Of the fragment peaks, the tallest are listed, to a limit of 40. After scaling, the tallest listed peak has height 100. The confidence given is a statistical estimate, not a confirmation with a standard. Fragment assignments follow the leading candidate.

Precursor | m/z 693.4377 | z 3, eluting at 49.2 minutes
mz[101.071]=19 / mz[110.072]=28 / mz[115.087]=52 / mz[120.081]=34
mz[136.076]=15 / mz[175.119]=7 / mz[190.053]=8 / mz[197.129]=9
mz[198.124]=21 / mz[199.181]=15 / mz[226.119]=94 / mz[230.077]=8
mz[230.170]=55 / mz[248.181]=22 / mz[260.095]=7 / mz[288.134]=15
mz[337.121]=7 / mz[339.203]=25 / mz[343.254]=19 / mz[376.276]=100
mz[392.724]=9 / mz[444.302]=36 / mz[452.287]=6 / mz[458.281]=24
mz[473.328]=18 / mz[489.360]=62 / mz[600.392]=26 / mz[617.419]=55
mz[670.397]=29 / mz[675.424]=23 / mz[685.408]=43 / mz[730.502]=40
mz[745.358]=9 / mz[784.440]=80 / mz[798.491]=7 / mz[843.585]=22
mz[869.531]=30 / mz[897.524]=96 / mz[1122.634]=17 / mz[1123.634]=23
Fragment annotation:
101.071 → imm(Q)
198.124 → int PQ-CO
226.119 → int PQ
230.170 → tag ion
339.203 → int LPQ
343.254 → b1
376.276 → y1
444.302 → b2
452.287 → int LPQI
489.360 → y2
600.392 → y3-NH3
617.419 → y3
670.397 → b4
730.502 → y4
784.440 → b5
843.585 → y5
869.531 → a6
897.524 → b6
1122.634 → b8
1123.634 → b8 M+1
Sequence: [+229.1629]-ITPENLPQILLQLK[+229.1629] [almost certain, 99%]
Formula: C91[13C]8H170N20[15N]2O25
Theoretical neutral mass: 2077.2917 Da
Bond coverage: 11 of 13
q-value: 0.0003
Protein match: Matrin-3 (MATR3, P43243)
Residues: 133-146
Order not shown by the fragments: P3-E4, P7-Q8

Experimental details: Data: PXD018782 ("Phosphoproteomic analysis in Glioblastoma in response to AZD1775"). Sample source (organism): Homo sapiens. Digestion was done with trypsin. Fragmented using HCD.